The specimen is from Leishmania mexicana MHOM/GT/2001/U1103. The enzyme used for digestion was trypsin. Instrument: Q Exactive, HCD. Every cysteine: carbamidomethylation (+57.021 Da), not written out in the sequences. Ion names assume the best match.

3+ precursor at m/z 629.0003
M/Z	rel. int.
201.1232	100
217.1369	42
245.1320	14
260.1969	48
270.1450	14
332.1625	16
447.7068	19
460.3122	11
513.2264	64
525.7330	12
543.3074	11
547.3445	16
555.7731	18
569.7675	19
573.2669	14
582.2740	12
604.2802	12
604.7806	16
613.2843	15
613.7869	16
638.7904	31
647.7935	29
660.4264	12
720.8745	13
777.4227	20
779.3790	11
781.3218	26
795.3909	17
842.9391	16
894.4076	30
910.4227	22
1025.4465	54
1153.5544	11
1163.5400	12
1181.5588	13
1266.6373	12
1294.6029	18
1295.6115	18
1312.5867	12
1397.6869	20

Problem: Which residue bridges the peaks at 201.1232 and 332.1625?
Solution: Spacing 131.0393 -> methionine (M), residue mass 131.0405.

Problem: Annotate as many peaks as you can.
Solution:
* 201.1232 = b2
* 260.1969 = y2
* 777.4227 = y14^2
* 555.7731 = b10^2
* 604.7806 = b11-H2O^2 isotope
* 547.3445 = y5
* 842.9391 = y15^2
* 332.1625 = b3
* 613.7869 = b11^2 isotope
* 613.2843 = b11^2
* 720.8745 = y13^2
* 604.2802 = b11-H2O^2
* 660.4264 = y6
* 460.3122 = y4

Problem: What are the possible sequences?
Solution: TVMLAARHDDDISSLLK (prob. 0.99)

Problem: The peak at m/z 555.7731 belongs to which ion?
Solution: That peak, m/z 555.7731, is b10^2: the first 10 residues (TVMLAARHDD), charge 2+.